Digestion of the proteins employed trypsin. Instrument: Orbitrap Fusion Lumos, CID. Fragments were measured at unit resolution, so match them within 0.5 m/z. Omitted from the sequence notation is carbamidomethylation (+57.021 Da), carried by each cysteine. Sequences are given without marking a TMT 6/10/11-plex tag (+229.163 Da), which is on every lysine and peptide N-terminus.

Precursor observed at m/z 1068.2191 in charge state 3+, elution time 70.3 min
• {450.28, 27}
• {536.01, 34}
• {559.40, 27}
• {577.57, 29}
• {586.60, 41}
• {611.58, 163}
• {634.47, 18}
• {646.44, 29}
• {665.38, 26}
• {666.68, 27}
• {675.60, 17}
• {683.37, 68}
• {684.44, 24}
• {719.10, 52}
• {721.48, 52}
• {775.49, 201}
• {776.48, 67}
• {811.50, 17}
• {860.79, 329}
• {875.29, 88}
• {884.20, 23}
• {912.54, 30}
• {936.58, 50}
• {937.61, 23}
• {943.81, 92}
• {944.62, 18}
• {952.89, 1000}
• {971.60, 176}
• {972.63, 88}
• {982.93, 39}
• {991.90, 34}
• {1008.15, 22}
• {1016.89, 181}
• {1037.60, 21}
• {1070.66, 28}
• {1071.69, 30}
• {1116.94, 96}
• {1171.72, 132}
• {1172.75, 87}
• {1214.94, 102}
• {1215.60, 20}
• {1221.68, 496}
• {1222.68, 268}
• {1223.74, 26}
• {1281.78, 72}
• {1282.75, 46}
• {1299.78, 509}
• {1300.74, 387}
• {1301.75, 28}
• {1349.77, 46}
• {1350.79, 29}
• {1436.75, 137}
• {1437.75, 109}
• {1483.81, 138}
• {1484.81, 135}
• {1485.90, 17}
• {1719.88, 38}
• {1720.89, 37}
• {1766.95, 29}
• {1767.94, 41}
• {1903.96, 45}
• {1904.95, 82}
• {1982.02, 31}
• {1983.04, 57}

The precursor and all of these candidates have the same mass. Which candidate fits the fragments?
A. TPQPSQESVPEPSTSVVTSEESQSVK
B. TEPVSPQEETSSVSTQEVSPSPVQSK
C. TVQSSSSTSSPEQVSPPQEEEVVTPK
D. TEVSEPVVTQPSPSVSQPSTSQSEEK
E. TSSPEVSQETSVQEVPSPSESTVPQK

Choice D, TEVSEPVVTQPSPSVSQPSTSQSEEK.

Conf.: 0.99
Marked peaks: y16 2+ (952.89), b10 (1299.78), y9 (1221.68), b10 13C (1300.74), y14 2+ (860.79), y9 13C (1222.68), b5 (775.49), y17 2+ (1016.89), b7 (971.60), y9 2+ (611.58), b12 (1483.81), y11 (1436.75), b12 13C (1484.81), b9 (1171.72), y11 13C (1437.75), y21 2+ (1214.94), y19 2+ (1116.94), y16-H2O 2+ (943.81), b15-H2O 2+ (875.29), b7 13C (972.63), b9 13C (1172.75), b10-H2O (1281.78), b5 13C (776.48), y11 2+ (719.10), y4 (721.48), y6 (936.58), y10 (1349.77), y16 (1903.96), y14 (1719.88), y14 13C (1720.89), b17 (1982.02), y10 13C (1350.79), b15 (1766.95), b4 (646.44), b8 (1070.66), b3 (559.40), y6 13C (937.61), b15 2+ (884.20), y7 (1037.60), y3 (634.47)